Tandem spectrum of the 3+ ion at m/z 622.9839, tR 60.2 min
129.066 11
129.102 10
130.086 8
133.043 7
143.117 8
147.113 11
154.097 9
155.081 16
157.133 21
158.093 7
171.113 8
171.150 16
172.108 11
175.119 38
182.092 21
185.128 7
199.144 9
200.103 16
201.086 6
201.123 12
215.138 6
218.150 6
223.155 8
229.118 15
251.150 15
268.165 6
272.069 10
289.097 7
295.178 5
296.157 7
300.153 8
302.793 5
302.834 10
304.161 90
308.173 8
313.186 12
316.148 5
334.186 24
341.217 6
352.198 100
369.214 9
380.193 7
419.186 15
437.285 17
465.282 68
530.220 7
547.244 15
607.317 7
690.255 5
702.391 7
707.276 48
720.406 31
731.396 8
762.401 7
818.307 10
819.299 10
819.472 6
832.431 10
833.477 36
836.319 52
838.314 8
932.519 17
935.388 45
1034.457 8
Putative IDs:
- ITHIPTGIVVEC(+57.02)QDER (0.99)
Monoisotopic mass: 1865.9305 Da; Bond coverage: 12 of 15; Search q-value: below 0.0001; From protein: Peptide chain release factor 1 (prfA, B4EVR7); Observed mass: 1865.930 Da
Fragment assignments: [(175.119, "y1+"), (304.161, "y2+"), (419.186, "y3+"), (547.244, "y4+"), (707.276, "y5+"), (836.319, "y6+"), (935.388, "y7+"), (1034.457, "y8+"), (215.138, "b2+"), (352.198, "b3+"), (465.282, "b4+"), (720.406, "b7+"), (158.093, "y1-NH3+"), (530.220, "y4-NH3+"), (690.255, "y5-NH3+"), (818.307, "y6-H2O+"), (819.299, "y6-NH3+"), (334.186, "b3-H2O+"), (702.391, "b7-H2O+"), (437.285, "a4+"), (143.117, "internal-GI-CO"), (171.113, "internal-GI"), (171.150, "internal-VV-CO"), (199.144, "internal-VV"), (201.123, "internal-VE-CO"), (223.155, "internal-HI-CO"), (229.118, "internal-VE"), (251.150, "internal-HI"), (289.097, "internal-C(+57.02)Q"), (369.214, "internal-IPTG"), (133.043, "imm(C(cam))")]

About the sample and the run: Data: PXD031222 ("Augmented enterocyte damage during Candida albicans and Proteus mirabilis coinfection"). Species listed for the study: Candida albicans and Proteus mirabilis HI4320. Sample details: strain: HI4320; medium: KBM cell culture medium; treatment: none (unconditioned medium); time: 5 h. The enzyme used for digestion was trypsin. The instrument was Q Exactive HF.